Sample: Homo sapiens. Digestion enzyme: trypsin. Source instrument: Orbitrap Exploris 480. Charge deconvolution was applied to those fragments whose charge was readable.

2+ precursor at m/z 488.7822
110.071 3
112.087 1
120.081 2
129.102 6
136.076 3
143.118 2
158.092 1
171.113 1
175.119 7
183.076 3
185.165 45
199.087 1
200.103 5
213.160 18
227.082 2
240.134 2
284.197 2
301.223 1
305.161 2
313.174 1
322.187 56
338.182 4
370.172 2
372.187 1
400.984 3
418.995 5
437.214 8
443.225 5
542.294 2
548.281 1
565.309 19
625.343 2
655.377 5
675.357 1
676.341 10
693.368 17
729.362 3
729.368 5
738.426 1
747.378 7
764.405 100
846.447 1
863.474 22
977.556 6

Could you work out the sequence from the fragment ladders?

The neutral mass of the precursor (m/z 488.7822, 2+) is 975.550 Da.

From a start of water plus a proton (19.018), the y ions read from the C-terminal end:
y1 175.119: +156.101 = R
y2 322.187: +147.068 = F
y3 437.214: +115.027 = D
y4 565.309: +128.095 = K
y5 693.368: +128.059 = Q
y6 764.405: +71.037 = A
y7 863.474: +99.069 = V
The whole peptide (MH+) lies 113.08 above the last y ion, matching L/I

The b series is read from the N-terminus and starts from a proton (1.007):
b2 213.160: +212.153 = a gap (could be L/I + V, in either order)
b3 284.197: +71.037 = A
b 655.377: +371.180 = a gap (residues unknown)
Step from the final b ion to the whole peptide (MH+ - H2O): 303.17 = a gap (could be F + R, in either order)

matched_peptide = LVAQKDFR; calculated_mass = 975.550 Da. These steps cannot tell L from I.

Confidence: 99%
Fragment matches: 112.09 = Imm-R-NH3 | 120.08 = Imm-F | 143.12 = internal VA-CO | 158.09 = y1-NH3 | 171.11 = internal VA | 175.12 = y1 | 185.17 = a2 | 200.10 = internal AQ | 213.16 = b2 | 284.20 = b3 | 305.16 = y2-NH3 | 322.19 = y2 | 338.18 = y5-H2O^2 | 372.19 = internal QKD | 437.21 = y3 | 443.23 = internal AQKD | 548.28 = y4-NH3 | 565.31 = y4 | 655.38 = b6 | 675.36 = y5-H2O | 676.34 = y5-NH3 | 693.37 = y5 | 747.38 = y6-NH3 | 764.41 = y6 | 846.45 = y7-NH3 | 863.47 = y7